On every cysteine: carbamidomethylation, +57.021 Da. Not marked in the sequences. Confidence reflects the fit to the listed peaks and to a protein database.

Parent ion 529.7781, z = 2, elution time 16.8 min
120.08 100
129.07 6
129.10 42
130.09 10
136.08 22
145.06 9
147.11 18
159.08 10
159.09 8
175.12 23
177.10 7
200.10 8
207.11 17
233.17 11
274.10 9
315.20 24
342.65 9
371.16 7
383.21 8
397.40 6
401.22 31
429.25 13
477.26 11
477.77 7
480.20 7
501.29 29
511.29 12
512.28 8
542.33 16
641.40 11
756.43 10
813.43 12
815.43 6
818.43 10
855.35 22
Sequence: SGTGDVINPAK
Chance of being right: 99%
Runners-up: none close
Molecular formula: C44H75N13O17; Precursor error: +1.2 ppm; Cleavages seen: 7 of 10; Precursor neutral mass: 1057.542 Da; Residues whose order the peaks leave open: S1-G2, T3-G4, P9-A10
Explained peaks:
129.10  y1-H2O
130.09  y1-NH3
145.06  b2
147.11  y1
274.10  int(TGD)
315.20  y3
429.25  y4
477.26  y10-H2O 2+
542.33  y5
641.40  y6
756.43  y7

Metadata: Protease: trypsin. Which instrument? Q Exactive HF.